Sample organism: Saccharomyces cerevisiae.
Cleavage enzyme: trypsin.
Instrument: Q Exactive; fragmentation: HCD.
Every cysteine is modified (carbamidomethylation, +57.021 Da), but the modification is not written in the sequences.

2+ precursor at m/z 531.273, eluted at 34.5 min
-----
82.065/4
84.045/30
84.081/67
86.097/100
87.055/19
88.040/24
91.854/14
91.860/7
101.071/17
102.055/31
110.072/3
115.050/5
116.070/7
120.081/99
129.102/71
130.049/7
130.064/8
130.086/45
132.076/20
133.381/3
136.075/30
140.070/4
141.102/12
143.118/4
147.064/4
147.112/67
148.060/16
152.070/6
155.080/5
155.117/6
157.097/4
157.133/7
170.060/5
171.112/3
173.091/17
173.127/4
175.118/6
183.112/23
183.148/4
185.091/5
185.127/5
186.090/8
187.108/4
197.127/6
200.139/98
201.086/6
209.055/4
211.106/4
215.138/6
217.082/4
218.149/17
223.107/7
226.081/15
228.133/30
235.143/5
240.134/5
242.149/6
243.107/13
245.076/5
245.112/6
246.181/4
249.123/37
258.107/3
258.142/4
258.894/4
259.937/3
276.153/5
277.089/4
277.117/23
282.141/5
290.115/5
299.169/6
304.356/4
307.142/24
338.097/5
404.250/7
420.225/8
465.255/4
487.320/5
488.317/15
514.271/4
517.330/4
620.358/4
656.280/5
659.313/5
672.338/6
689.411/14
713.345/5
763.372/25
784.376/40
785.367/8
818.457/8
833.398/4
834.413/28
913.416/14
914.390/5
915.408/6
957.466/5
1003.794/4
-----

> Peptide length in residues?
Number of residues: 9.

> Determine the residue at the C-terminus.
Lysine [K].

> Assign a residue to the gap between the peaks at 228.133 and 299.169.
The spacing comes out at 71.036. That corresponds to alanine (A), residue mass 71.037.

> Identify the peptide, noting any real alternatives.
NLASQQLCK [99%]

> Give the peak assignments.
  147.112 y(1)
  307.142 y(2)
  420.225 y(3)
  763.372 y(6)
  834.413 y(7)
  228.133 b(2)
  299.169 b(3)
  129.102 y(1)-H2O
  130.086 y(1)-NH3
  290.115 y(2)-NH3
  659.313 y(5)-NH3
  211.106 b(2)-NH3
  282.141 b(3)-NH3
  87.055 a(1)
  200.139 a(2)
  84.045 Q-NH3 immonium
  84.081 K-NH3 immonium
  86.097 L/I immonium
  101.071 Q immonium
Further peaks fit a co-eluting peptide: NQETAISVAK [z=2] - y(2) 218.149, b(2) 243.107, y(4) 404.250, y(5) 517.330, y(7) 689.411, y(8) 818.457